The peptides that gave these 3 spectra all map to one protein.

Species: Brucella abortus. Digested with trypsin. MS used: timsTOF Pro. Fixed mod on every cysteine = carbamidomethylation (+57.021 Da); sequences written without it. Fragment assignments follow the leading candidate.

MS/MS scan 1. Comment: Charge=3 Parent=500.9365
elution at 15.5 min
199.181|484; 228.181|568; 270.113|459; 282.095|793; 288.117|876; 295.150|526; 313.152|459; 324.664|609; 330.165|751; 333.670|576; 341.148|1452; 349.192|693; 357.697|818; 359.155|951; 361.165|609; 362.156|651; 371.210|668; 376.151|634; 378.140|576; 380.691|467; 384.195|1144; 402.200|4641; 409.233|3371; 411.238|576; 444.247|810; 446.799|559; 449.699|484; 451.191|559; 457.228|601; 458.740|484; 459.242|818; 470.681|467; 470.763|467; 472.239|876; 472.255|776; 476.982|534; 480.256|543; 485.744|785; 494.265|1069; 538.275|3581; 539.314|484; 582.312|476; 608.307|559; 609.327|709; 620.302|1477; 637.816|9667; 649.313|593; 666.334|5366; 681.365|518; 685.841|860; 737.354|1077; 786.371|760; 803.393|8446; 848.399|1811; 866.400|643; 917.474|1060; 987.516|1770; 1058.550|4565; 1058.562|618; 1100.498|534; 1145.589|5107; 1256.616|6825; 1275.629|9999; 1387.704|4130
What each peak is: 409.23 = y3, 538.28 = y4, 666.33 = y5, 333.67 = y5^2+, 803.39 = y6, 402.20 = y6^2+, 458.74 = y7^2+, 987.52 = y8, 494.27 = y8^2+, 1058.55 = y9, 1145.59 = y10, 637.82 = y11^2+, 1387.70 = y12, 295.15 = y2-NH3, 649.31 = y5-NH3, 324.66 = y5-H2O^2+, 786.37 = y6-NH3, 485.74 = y8-NH3^2+, 1256.62 = y11-H2O, 685.84 = y12-NH3^2+, 199.18 = a2, 288.12 = internal ESA, 330.17 = internal IES, 359.16 = internal ESAA
Rank 1: LIESAAIHQEPHR, probability 0.99

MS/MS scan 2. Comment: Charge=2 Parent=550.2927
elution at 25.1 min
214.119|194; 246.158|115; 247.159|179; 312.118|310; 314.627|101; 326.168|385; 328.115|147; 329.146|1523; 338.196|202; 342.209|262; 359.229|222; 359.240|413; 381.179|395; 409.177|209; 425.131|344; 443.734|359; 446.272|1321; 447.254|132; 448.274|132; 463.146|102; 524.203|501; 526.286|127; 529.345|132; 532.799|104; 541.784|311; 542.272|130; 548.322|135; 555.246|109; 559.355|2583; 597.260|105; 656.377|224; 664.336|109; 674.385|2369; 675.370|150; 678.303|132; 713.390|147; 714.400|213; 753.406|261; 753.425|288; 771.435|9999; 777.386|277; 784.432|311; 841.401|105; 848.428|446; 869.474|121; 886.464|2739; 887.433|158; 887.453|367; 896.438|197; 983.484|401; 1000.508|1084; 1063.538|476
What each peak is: 246.16 = y2, 359.24 = y3, 446.27 = y4, 559.36 = y5, 674.39 = y6, 771.44 = y7, 886.46 = y8, 443.73 = y8^2+, 1000.51 = y9, 214.12 = b2, 329.15 = b3, 656.38 = y6-H2O, 753.43 = y7-H2O, 983.48 = y9-NH3, 312.12 = b3-NH3, 409.18 = b4-NH3, 524.20 = b5-NH3, 328.12 = internal DPD, 526.29 = internal PDLSL
Rank 1: VNDPDLSLAR, probability 0.99

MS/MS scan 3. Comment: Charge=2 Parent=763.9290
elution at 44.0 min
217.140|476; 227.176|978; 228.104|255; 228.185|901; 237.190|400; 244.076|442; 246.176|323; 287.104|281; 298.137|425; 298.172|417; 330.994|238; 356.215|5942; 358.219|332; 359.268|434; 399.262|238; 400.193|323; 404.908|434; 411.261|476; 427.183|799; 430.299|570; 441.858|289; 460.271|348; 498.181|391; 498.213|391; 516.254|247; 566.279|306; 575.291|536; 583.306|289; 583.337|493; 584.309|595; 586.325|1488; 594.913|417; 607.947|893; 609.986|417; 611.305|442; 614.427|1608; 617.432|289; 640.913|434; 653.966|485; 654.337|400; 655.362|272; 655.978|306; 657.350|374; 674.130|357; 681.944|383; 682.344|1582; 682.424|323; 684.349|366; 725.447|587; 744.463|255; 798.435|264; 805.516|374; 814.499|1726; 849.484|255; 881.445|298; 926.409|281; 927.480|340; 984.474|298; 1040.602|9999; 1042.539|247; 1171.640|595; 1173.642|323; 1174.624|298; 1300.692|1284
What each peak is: 359.27 = y3, 430.30 = y4, 614.43 = y6, 814.50 = y8, 1040.60 = y10, 1171.64 = y11, 586.33 = y11^2+, 1300.69 = y12, 227.18 = b2, 356.22 = b3, 584.31 = b5, 984.47 = b9, 725.45 = y7-H2O, 427.18 = internal PEAE, 611.31 = internal PEAEAL
Rank 1: LLEMPEAEALAIVK, probability 0.99

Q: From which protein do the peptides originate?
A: Arginine--tRNA ligase (argS, Q57DN0).

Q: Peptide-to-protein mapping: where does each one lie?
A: LLEMPEAEALAIVK (222-235), LIESAAIHQEPHR (507-519), VNDPDLSLAR (549-558).

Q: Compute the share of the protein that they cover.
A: In residues: 37 of 585, or 6%.